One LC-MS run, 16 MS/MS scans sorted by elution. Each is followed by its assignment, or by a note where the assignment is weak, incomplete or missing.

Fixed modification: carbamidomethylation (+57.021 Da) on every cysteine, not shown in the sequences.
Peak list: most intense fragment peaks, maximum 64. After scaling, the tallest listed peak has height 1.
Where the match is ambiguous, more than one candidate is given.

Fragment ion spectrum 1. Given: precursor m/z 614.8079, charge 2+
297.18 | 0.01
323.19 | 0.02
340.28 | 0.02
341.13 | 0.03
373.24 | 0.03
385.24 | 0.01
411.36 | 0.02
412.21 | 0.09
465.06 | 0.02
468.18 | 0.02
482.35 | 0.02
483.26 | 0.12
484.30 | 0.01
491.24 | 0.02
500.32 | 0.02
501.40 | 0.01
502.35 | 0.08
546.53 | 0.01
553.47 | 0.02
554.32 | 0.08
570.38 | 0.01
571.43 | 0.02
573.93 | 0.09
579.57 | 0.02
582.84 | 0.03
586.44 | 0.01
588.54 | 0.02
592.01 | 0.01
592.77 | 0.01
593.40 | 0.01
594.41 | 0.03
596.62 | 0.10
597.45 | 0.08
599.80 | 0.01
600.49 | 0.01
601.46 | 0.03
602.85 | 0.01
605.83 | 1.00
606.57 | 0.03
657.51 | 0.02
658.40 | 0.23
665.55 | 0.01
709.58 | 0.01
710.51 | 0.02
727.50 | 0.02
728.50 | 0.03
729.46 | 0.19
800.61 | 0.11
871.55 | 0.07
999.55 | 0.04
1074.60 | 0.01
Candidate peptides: {"QTQAAAGVEAM(+15.99)K(+8.01)": "secure, 99%"}
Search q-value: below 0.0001; Precursor neutral mass: 1227.601 Da
Fragment ions:
341.13: b3-NH3+
373.24: y3+
411.36: b4-H2O+
412.21: b4-NH3+
482.35: b5-H2O+
483.26: b5-NH3+
500.32: b5+
502.35: y4+
553.47: b6-H2O+
554.32: b6-NH3+
571.43: b6+
601.46: y5+
605.83: parent-H2O++
658.40: y6+
710.51: b8-NH3+
727.50: b8+
729.46: y7+
800.61: y8+
871.55: y9+
999.55: y10+
1074.60: b11+

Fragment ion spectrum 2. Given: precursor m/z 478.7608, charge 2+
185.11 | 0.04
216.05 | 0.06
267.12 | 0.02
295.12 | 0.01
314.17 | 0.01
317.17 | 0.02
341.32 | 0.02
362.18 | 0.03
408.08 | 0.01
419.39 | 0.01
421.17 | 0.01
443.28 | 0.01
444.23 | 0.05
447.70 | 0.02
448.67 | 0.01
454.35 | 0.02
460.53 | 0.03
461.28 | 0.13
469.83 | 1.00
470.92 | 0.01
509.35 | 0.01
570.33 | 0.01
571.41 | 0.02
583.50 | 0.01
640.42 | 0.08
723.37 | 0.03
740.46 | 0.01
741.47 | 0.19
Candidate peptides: {"TNTGELSVK(+8.01)": "secure, 99%"}
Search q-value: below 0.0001; Precursor neutral mass: 955.507 Da
Fragment ions:
216.05: b2+
341.32: y3+
454.35: y4+
469.83: parent-H2O++
640.42: y6+
723.37: y7-H2O+
741.47: y7+

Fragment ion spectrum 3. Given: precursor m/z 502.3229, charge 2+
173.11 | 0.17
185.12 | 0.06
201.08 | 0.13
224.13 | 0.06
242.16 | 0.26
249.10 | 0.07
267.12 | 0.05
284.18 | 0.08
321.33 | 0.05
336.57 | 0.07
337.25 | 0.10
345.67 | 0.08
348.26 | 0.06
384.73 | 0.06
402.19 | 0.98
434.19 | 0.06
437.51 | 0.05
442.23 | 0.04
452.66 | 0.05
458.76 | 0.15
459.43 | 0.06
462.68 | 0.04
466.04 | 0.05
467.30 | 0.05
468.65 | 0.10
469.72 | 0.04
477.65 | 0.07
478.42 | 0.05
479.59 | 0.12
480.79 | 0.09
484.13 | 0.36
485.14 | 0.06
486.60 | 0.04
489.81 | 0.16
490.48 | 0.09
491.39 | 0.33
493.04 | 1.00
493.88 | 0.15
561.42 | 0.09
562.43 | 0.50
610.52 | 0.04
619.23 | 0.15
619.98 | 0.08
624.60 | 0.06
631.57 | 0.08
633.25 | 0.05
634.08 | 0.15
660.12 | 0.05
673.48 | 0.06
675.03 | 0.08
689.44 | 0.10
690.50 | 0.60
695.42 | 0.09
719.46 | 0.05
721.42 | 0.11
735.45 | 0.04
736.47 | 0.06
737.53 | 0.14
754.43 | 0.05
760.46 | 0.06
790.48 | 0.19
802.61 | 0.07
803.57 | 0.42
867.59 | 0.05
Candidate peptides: {"SIIQAGIK(+8.01)R(+10.01)": "secure, 99%"}
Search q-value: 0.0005; Source protein: ComE operon protein 2 (comEB, A0A0H3K8F5); Precursor neutral mass: 1002.631 Da
Fragment ions:
173.11: a2+
185.12: y1+
201.08: b2+
321.33: y2+
345.67: y6++
402.19: y7++
442.23: b4+
458.76: y8++
491.39: y4+
493.04: parent-H2O++
562.43: y5+
673.48: y6-NH3+
690.50: y6+
802.61: b8-NH3+
803.57: y7+

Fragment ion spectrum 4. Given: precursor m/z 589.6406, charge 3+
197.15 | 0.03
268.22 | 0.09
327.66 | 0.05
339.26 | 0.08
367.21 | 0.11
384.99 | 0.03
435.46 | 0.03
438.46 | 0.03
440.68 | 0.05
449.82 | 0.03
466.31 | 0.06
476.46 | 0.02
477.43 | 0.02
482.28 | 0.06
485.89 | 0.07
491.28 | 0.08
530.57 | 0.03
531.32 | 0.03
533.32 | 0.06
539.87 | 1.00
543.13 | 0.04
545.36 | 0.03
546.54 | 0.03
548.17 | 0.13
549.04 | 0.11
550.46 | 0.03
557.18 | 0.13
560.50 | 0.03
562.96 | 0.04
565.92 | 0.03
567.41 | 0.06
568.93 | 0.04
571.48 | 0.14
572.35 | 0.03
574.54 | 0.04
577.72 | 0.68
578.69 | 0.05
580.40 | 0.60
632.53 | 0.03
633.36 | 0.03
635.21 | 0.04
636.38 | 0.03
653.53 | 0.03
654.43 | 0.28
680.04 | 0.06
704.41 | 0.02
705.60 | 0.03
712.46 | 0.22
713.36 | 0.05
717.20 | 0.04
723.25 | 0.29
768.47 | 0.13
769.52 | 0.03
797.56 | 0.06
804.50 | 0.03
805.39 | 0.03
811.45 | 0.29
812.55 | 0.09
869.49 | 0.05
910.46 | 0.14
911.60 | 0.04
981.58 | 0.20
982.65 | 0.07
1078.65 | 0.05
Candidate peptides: {"NK(+8.01)QVDGFTTNPSLMAK(+8.01)": "favoured, 65%", "something unlisted": "outside chance, 35%"}
Precursor neutral mass: 1765.900 Da
Fragment ions:
339.26: y3-H2O+
435.46: y8++
449.82: b8++
485.89: y9++
491.28: b9-H2O++
548.17: b10-H2O++
557.18: y5+ or b10++
633.36: b6-NH3+
654.43: y6+
768.47: y7+
769.52: y7+ isotope
797.56: b7+
869.49: y8+
981.58: b9-H2O+
982.65: b9-H2O+ isotope

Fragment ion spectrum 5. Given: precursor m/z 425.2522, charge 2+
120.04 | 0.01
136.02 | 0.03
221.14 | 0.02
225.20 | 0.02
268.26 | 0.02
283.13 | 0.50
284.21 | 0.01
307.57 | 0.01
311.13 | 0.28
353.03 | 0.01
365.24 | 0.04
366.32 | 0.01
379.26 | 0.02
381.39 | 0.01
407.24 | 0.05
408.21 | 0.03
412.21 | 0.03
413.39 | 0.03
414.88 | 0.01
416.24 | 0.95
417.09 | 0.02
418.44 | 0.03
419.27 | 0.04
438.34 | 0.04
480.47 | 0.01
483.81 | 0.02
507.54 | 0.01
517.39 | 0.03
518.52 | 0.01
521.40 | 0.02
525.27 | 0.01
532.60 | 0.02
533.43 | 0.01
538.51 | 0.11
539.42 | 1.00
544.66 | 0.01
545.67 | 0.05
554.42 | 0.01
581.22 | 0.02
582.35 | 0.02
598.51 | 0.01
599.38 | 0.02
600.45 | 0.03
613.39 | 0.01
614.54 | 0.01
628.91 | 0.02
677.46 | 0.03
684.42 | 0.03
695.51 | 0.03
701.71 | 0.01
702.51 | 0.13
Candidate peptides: {"FYTGILK(+8.01)": "secure, 99%"}
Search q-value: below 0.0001; Source protein: 5'-methylthioadenosine/S-adenosylhomocysteine nucleosidase (mtnN, A6QHE1); Precursor neutral mass: 848.490 Da
Fragment ions:
136.02: Imm-Y
268.26: y2+
283.13: a2+
311.13: b2+
412.21: b3+
416.24: parent-H2O++
438.34: y4+
539.42: y5+
677.46: b6-H2O+
684.42: y6-H2O+
695.51: b6+
702.51: y6+

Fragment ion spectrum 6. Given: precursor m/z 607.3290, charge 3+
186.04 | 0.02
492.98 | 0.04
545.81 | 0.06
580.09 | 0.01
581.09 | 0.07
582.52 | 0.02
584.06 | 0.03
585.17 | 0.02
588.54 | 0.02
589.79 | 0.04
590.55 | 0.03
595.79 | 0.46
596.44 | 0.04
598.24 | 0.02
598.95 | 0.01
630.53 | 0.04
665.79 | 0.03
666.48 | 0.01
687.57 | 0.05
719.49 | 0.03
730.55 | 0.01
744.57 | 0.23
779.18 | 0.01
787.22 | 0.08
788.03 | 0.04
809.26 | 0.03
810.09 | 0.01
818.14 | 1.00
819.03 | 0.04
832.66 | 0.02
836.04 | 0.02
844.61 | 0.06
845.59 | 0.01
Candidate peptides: {"GQFNNVDNVIISK(+8.01)PMK(+8.01)": "probable, 90%"}
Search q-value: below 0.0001; Source protein: Anthranilate/para-aminobenzoate synthase component I (pabB, A0A0H3K7H3); Precursor neutral mass: 1818.965 Da
Fragment ions:
545.81: y14+++
581.09: y10++
630.53: y11++
687.57: y12++
744.57: y13++
818.14: y14++

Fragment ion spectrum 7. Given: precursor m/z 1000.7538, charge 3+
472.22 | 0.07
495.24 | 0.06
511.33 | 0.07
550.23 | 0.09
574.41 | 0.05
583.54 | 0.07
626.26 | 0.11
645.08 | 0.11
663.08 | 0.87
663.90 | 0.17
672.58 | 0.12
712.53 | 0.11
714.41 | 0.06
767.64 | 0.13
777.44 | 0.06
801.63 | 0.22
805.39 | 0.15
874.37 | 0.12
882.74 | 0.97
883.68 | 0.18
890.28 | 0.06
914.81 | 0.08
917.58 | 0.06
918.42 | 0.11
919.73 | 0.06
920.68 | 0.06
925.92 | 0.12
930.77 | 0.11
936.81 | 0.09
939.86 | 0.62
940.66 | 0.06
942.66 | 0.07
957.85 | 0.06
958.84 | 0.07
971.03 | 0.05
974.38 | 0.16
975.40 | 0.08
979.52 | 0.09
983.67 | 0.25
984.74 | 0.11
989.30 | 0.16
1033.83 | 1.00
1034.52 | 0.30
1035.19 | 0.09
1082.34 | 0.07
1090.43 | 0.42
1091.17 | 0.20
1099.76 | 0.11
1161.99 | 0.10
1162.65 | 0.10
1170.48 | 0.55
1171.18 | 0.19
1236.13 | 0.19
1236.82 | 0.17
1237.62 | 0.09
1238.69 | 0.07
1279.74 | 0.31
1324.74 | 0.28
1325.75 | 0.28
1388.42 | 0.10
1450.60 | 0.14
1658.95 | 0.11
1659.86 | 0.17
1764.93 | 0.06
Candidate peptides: {"EPGCSMCLGMNPDQVPEGVHCASTSNR(+10.01)": "probable, 90%"}
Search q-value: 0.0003; Source protein: 3-isopropylmalate dehydratase large subunit (leuC, A6QIQ5); Precursor neutral mass: 2999.240 Da
Fragment ions:
574.41: y5+
663.08: y12++
712.53: y13++
805.39: y7+
882.74: y16++
939.86: y17++
957.85: y26+++
974.38: b9-H2O+
975.40: b9-H2O+ isotope
1033.83: y19++
1090.43: y20++
1170.48: y21++
1324.74: y12+
1325.75: y12+ isotope

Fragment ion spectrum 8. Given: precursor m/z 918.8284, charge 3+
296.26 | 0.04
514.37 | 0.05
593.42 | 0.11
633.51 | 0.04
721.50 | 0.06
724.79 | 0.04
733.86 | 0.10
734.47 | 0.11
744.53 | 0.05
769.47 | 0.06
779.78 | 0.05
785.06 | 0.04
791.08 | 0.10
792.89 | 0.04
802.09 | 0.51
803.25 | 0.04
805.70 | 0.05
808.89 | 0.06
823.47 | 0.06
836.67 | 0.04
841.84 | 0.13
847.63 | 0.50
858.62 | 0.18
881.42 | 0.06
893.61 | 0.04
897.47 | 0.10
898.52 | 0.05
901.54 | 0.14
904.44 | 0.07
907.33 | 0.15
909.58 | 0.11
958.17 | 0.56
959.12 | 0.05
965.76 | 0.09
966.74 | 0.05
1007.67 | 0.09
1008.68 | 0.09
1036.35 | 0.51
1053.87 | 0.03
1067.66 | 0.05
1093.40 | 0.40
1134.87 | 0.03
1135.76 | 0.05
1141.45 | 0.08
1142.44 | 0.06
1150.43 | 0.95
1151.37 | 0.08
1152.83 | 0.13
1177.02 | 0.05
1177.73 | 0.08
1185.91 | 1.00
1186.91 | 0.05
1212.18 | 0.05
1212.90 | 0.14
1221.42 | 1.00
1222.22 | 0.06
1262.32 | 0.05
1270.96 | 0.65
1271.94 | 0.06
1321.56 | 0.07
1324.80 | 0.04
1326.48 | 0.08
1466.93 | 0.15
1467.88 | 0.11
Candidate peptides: {"LTVAANNGVAQIK(+8.01)PTNSGLYTTVYDK(+8.01)": "secure, 99%"}
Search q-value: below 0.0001; Precursor neutral mass: 2753.463 Da
Fragment ions:
296.26: b3-H2O+
514.37: y4-H2O+
633.51: y5+
733.86: y13++
734.47: y6+
791.08: y22+++
802.09: y14++
823.47: b9-NH3+
847.63: y24+++
858.62: y15++
881.42: y25+++
893.61: b10-H2O+
897.47: y7+
898.52: y7+ isotope
958.17: y17++
1007.67: y18++
1036.35: y19++
1067.66: y9+
1093.40: y20++
1134.87: b12-H2O+
1135.76: b12-NH3+
1150.43: y21++
1152.83: b12+
1185.91: y22++
1221.42: y23++
1270.96: y24++
1321.56: y25++
1466.93: y13+
1467.88: y13+ isotope

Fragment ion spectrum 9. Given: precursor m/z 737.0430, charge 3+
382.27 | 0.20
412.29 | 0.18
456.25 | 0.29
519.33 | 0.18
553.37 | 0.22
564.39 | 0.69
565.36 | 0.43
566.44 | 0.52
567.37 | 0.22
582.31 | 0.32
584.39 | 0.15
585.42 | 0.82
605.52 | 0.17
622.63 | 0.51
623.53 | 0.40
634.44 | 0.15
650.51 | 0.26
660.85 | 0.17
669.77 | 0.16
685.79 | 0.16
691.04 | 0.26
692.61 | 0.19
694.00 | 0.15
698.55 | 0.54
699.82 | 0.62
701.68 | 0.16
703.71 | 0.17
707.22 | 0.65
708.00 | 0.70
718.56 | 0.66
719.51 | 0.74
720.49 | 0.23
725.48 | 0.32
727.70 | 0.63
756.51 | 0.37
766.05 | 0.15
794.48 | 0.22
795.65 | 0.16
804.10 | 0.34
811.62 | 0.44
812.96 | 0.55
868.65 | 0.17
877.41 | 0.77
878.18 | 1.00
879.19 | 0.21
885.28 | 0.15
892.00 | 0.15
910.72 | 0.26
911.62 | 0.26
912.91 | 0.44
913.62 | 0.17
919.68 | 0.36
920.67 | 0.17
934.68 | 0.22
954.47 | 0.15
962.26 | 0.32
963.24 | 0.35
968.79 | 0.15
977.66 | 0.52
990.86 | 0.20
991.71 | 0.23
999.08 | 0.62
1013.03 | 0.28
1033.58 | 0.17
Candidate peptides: {"FHGGSATNIVADEVILEAEAR(+10.01)": "secure, 99%"}
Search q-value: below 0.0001; Source protein: Peptidase M20/M25/M40 family protein (NWMN_1418, A0A0H3K8A2); Precursor neutral mass: 2208.107 Da
Fragment ions:
456.25: y4+
585.42: y5+
650.51: b13++
698.55: y6+
699.82: b14++
719.51: y13++
756.51: b15++
811.62: y7+
812.96: b16++
868.65: b17-H2O++ or b9-NH3+
877.41: b17++
910.72: y8+
912.91: b18++
934.68: y18++
963.24: y19++
968.79: b19-H2O++
977.66: b19++
1013.03: b20++

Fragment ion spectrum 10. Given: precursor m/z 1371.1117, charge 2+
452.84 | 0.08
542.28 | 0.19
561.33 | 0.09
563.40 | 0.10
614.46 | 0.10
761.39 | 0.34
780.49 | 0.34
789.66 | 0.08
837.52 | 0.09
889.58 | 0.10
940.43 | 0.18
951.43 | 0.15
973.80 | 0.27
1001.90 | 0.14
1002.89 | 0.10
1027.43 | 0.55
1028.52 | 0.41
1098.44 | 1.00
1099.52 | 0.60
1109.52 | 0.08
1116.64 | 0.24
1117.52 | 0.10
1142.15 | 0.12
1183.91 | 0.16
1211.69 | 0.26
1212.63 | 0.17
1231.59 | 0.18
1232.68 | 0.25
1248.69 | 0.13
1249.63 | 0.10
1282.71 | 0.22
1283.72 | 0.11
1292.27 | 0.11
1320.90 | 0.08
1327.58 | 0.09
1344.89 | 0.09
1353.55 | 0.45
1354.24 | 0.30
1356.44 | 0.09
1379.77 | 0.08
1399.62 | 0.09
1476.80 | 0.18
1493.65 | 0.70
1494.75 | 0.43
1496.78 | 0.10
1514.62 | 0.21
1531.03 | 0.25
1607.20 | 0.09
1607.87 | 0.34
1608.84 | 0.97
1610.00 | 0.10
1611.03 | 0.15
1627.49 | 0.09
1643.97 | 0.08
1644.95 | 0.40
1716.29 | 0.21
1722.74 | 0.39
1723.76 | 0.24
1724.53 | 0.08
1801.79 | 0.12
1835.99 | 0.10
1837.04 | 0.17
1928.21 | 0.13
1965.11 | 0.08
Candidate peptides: {"QSLMGGGFQIDNPNAIASCGCGSSFR(+10.01)": "probable, 90%"}
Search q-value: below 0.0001; Precursor neutral mass: 2740.209 Da
Fragment ions:
563.40: y5+
614.46: b7-NH3+
761.39: b8-NH3+
780.49: y7+
889.58: b9-NH3+
940.43: y8+
1027.43: y9+
1028.52: y9+ isotope
1098.44: y10+
1099.52: y10+ isotope
1116.64: b11-H2O+
1211.69: y11+
1212.63: y11+ isotope
1231.59: b12-NH3+
1248.69: b12+
1249.63: b12+ isotope
1282.71: y12+
1283.72: y12+ isotope
1327.58: b13-H2O+
1379.77: y13-NH3+
1476.80: y14-NH3+
1493.65: y14+
1494.75: y14+ isotope
1531.03: b15+
1607.87: y15+
1643.97: b16+
1722.74: y16+
1723.76: y16+ isotope
1801.79: b18+
1835.99: y17+

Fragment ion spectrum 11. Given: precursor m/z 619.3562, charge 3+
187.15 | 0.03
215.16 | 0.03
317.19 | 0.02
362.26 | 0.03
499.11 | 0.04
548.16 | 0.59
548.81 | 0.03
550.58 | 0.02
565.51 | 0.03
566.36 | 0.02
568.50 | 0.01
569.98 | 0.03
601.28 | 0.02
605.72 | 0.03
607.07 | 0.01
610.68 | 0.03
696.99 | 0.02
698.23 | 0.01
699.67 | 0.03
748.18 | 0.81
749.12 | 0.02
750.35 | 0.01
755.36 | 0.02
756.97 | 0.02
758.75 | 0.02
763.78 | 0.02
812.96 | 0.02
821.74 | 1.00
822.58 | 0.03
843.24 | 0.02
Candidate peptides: {"TIFPGIQGGPLEHVIAAK(+8.01)": "uncertain, 60%", "something unlisted": "uncertain, 40%"}
Precursor neutral mass: 1855.047 Da
Fragment ions:
187.15: a2+
215.16: b2+
362.26: b3+
499.11: y15+++
548.16: y16+++
699.67: y14++
748.18: y15++
821.74: y16++

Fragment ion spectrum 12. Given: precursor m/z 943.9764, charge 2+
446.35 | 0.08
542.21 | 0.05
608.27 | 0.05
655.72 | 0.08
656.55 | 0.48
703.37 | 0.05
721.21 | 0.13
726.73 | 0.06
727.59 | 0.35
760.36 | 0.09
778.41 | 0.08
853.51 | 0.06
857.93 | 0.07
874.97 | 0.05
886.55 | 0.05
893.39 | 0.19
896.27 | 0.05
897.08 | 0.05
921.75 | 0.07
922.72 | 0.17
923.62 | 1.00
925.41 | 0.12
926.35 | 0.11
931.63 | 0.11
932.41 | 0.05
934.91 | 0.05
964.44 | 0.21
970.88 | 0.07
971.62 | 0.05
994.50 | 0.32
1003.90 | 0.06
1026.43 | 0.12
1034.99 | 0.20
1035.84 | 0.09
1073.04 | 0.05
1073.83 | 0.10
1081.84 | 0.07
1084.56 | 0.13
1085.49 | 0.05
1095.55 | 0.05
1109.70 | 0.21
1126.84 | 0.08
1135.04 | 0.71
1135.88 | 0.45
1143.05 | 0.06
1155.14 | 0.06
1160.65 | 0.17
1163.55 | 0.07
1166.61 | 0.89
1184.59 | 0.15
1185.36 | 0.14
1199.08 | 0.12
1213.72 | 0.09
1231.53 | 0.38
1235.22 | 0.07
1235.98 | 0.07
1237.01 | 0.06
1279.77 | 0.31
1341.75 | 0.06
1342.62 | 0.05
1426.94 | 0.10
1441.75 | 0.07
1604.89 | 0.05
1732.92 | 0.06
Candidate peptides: {"AEEMFLGDAPVAPIYQK(+8.01)": "secure, 99%"}
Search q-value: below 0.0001; Source protein: Uncharacterized protein (NWMN_0860, A0A0H3K7T7); Precursor neutral mass: 1885.938 Da
Fragment ions:
446.35: y3+
608.27: b5+
656.55: y5+
703.37: b6-H2O+
721.21: b6+
727.59: y6+
760.36: b7-H2O+
778.41: b7+
893.39: b8+
923.62: y8+
964.44: b9+
994.50: y9+
1109.70: y10+
1160.65: b11+
1166.61: y11+
1213.72: b12-H2O+
1231.53: b12+
1279.77: y12+
1426.94: y13+
1441.75: b14+
1604.89: b15+
1732.92: b16+

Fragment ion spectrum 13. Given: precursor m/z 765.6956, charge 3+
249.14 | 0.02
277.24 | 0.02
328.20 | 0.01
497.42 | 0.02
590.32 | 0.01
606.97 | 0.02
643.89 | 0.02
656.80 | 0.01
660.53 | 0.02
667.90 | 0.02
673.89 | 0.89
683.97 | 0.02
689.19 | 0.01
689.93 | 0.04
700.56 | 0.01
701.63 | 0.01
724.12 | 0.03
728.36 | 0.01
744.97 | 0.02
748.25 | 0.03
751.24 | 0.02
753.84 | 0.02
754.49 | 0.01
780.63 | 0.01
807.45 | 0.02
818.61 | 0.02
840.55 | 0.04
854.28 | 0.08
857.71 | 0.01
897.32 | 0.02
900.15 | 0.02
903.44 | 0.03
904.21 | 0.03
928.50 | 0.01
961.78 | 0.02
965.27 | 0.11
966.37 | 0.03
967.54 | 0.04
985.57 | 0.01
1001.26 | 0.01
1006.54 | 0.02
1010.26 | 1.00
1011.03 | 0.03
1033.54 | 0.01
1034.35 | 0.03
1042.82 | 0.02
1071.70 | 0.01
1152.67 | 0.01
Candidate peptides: {"LYPELPHSDYICFYPMNK(+8.01)": "probable, 90%"}
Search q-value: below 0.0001; Source protein: Coproheme decarboxylase (chdC, A6QEP0); Precursor neutral mass: 2294.065 Da
Fragment ions:
673.89: y16+++
807.45: y6+
818.61: b13++
840.55: y13++
897.32: y14++
961.78: y15++
967.54: y7+
1010.26: y16++

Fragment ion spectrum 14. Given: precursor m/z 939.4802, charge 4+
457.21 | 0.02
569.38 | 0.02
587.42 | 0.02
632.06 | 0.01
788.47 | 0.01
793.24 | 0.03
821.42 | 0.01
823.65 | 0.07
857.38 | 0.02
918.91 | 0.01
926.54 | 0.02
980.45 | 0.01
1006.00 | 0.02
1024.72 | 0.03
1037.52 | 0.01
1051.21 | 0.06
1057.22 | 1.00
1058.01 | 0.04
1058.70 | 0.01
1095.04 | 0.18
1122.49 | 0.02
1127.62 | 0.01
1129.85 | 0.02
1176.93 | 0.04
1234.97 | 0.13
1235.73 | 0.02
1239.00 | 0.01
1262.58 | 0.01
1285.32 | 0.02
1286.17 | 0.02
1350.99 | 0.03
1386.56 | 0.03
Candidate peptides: {"QVFVIPGNEAMTPIAEVHTEISEPDHQAILDFAK(+8.01)": "probable, 90%"}
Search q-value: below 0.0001; Source protein: Phosphoribosylamine--glycine ligase (purD, A0A0H3K7Y5); Precursor neutral mass: 3753.892 Da
Fragment ions:
569.38: b5-H2O+
823.65: y22+++
1024.72: y28+++
1057.22: y29+++
1095.04: y30+++
1234.97: y22++
1285.32: y23++
1350.99: y24++
1386.56: y25++

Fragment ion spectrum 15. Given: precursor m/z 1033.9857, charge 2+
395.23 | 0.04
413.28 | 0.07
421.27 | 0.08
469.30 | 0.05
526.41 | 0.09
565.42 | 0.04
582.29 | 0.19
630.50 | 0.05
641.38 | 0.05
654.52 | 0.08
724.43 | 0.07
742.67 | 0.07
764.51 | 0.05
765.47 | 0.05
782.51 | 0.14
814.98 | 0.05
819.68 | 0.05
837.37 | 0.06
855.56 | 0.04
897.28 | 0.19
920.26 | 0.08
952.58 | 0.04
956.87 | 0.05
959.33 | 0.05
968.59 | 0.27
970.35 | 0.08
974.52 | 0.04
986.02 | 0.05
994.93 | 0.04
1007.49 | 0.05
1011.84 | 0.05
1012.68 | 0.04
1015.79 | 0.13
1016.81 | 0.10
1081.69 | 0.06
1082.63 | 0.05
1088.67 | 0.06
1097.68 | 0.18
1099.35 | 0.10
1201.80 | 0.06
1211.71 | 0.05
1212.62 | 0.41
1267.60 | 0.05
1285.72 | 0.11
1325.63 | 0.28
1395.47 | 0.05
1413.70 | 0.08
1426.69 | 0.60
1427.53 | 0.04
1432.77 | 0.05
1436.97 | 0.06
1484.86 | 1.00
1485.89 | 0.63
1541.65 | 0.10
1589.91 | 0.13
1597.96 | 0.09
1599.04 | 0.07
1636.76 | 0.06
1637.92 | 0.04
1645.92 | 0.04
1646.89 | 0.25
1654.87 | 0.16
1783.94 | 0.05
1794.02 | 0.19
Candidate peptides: {"CLFGYTLDEWQQIEEK(+8.01)": "secure, 99%"}
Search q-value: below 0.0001; Source protein: Transcriptional regulator MraZ (mraZ, A6QG78); Precursor neutral mass: 2065.957 Da
Fragment ions:
395.23: y3-H2O+
413.28: y3+
421.27: b3+
526.41: y4+
641.38: b5+
654.52: y5+
724.43: b6-H2O+
764.51: y6-H2O+
782.51: y6+
837.37: b7-H2O+
855.56: b7+
952.58: b8-H2O+
968.59: y7+
970.35: b8+
1081.69: b9-H2O+
1082.63: b9-H2O+ isotope
1097.68: y8+
1099.35: b9+
1212.62: y9+
1267.60: b10-H2O+
1285.72: b10+
1325.63: y10+
1413.70: b11+
1426.69: y11+
1427.53: y11+ isotope
1541.65: b12+
1589.91: y12+
1636.76: b13-H2O+
1646.89: y13+
1654.87: b13+
1783.94: b14+
1794.02: y14+

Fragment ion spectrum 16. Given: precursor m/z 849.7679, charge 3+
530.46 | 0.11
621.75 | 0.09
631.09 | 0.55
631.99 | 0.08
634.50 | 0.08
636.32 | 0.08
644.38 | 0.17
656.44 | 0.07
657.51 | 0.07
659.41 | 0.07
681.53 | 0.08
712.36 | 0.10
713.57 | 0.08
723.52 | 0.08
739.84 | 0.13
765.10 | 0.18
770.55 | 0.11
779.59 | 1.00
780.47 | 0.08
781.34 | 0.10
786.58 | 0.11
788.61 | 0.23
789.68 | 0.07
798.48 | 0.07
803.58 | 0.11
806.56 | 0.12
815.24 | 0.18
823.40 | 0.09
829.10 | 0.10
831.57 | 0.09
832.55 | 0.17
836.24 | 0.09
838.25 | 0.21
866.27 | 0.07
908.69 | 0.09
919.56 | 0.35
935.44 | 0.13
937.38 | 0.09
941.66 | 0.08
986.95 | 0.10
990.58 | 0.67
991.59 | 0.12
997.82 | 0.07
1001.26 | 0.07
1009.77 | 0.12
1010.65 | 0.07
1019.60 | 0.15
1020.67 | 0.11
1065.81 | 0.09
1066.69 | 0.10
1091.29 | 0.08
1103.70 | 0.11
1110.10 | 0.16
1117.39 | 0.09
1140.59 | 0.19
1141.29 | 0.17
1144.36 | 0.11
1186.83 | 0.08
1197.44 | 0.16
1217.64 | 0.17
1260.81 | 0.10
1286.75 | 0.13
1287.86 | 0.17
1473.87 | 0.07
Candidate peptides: {"FISNNNITDPTLNLAMEEYVLK(+8.01)": "secure, 99%"}
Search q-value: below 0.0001; Source protein: Lipoate--protein ligase 1 (SAV1028, A0A0H3JR16); Precursor neutral mass: 2546.282 Da
Fragment ions:
530.46: y4+
659.41: y5+
765.10: y13++
770.55: y6-H2O+ or b14-H2O++
779.59: b14++
788.61: y6+
789.68: y6+ isotope
803.58: b7+
815.24: b15++
919.56: y7+
990.58: y8+
1009.77: b18++
1019.60: b9+
1020.67: b9+ isotope
1091.29: b19++
1103.70: y9+
1140.59: b20++
1144.36: y20++
1197.44: b21++
1217.64: b11+ or y10+

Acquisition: Sample from Staphylococcus aureus subsp. aureus str. Newman. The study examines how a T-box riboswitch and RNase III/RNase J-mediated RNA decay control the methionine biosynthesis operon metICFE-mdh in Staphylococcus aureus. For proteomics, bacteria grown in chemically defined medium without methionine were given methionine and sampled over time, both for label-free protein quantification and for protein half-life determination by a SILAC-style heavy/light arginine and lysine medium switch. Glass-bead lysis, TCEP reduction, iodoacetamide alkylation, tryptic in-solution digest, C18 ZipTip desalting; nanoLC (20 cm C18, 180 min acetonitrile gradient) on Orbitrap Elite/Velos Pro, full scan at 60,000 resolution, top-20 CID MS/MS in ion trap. For digestion, trypsin was used. MS/MS fragmentation: CID. Fragment m/z values are accurate only to about 0.5.